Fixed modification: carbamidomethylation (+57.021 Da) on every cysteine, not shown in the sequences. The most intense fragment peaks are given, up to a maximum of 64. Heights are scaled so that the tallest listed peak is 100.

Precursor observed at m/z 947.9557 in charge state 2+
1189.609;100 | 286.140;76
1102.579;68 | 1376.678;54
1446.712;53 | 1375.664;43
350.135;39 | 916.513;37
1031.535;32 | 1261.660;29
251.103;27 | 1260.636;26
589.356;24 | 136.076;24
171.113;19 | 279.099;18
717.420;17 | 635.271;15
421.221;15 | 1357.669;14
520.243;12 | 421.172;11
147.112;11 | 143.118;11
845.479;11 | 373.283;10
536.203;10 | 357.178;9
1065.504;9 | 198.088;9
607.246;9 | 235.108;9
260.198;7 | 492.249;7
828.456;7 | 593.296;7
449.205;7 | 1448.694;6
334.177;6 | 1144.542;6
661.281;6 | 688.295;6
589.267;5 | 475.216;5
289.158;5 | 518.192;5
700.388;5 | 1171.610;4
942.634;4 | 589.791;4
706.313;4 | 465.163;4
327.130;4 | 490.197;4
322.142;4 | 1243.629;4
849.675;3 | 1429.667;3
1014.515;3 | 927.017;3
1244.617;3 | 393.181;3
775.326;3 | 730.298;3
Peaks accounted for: y1 +K (147.11) | y2 +L (260.20) | y3 +L (373.28) | y5 +SE (589.36) | y6 +Q (717.42) | y7 +Q (845.48) | y8 +A (916.51) | y9 +D (1031.54) | y10 +A (1102.58) | y11 +S (1189.61) | y12 +A (1260.64) | y13 +D (1375.66) | y14 +A (1446.71) | b2 +VA (171.11) | b3 +D (286.14) | b4 +Y (449.21) | b5 +A (520.24) | b6 +D (635.27) | b7 +A (706.31) | y6-NH3 (700.39) | y7-NH3 (828.46) | y9-NH3 (1014.52) | y11-H2O (1171.61) | y12-NH3 (1243.63) | y13-H2O (1357.67) | y14-NH3 (1429.67) | b7-H2O (688.30) | b8-H2O (775.33) | a2 (143.12) | a5 (492.25) | int YA (235.11) | int DY-CO (251.10) | int DY (279.10) | int ADY (350.14) | int ADYA (421.17) | int DYAD (465.16) | Y immonium (136.08) | y12-NH3 M+1 (1244.62) | y12 M+1 (1261.66) | y13 M+1 (1376.68)
Possible sequences: {"VADYADASADAQQSELLK": "confident"}
Precursor error: +0.7 ppm; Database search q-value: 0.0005; Source protein: Isoleucine--tRNA ligase (ileS, A0A7H8U9I7)

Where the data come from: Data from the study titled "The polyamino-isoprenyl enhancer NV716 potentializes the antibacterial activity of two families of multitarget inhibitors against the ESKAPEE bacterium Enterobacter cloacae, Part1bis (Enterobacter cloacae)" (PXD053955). The sample was taken from Enterobacter cloacae. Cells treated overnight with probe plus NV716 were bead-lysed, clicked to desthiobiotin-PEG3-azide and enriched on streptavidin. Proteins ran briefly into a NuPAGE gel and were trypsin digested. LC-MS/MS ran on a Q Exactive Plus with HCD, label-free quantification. Experimental condition: strain: ATCC 23355; material: cell lysate; extract: streptavidin enrichment of click-labelled proteins. For digestion, trypsin was used. Acquisition was done on Q Exactive Plus. Processing: isotope clusters collapsed and converted to charge 1; other peaks left as measured.